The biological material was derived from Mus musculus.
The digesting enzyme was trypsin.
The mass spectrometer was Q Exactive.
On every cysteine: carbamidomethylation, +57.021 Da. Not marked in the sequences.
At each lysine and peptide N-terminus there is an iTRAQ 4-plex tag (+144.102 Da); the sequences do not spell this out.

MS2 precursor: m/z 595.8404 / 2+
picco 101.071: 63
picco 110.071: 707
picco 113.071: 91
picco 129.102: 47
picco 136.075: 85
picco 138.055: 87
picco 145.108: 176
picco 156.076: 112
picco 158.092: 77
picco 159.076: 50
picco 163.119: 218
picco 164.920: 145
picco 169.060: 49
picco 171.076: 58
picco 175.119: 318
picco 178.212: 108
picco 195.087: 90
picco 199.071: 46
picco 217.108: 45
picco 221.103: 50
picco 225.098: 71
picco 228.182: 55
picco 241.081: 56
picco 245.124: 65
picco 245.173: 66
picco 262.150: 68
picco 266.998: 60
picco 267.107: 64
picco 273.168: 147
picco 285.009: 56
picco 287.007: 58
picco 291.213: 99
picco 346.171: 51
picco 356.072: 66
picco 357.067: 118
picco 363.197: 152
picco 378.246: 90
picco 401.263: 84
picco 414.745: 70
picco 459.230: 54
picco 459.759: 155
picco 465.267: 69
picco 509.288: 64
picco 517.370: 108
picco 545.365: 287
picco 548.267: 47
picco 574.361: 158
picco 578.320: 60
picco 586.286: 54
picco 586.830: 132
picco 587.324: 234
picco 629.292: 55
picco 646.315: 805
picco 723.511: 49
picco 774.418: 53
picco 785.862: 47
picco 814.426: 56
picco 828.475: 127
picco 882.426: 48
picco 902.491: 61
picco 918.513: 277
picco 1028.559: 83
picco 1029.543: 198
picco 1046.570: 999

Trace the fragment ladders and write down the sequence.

From precursor m/z 595.8404 and charge 2+, the neutral mass comes to 1189.666 Da.

y series (read from the C-terminus; start 19.018, water plus a proton):
y1 175.119: +156.101 = R
y2 262.150: +87.031 = S
y3 363.197: +101.047 = T
y? 646.315: +283.118 = a mass that would fit P + W
y? 918.513: +272.198 = K(+144.10)
From the last y ion to the whole peptide (MH+): 272.16 = Q with the terminal +144.10

Reading from the N-terminal end, the b series starts at a proton (1.007):
b1 273.168: +272.161 = Q with the terminal +144.10
b2 545.365: +272.197 = K(+144.10)
b? 828.475: +283.110 = unidentified residues
(MH+ - H2O) less the final b ion: 344.19 = unidentified residues

So far the sequence reads QK[283.110 Da]TSR, with masses in place of the unread parts.

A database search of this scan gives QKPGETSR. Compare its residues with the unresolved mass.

283.110: PGE, 283.117 by calculation
Its calculated mass is 1189.666 Da, and the precursor gives 1189.666.

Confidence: 90%
Peak identities:
- y1, 175.12
- y2, 262.15
- y3, 363.20
- y6, 646.32
- y7, 918.51
- y7++, 459.76
- b1, 273.17
- b2, 545.37
- b5, 828.48
- b5++, 414.75
- b6++, 465.27
- y1-NH3, 158.09
- y2-NH3, 245.12
- y3-NH3, 346.17
- y6-NH3, 629.29
- a1, 245.17
- a2, 517.37
- prec-H2O++, 586.83
- prec-NH3++, 587.32
- immonium Q, 101.07
- cleaved tag, 145.11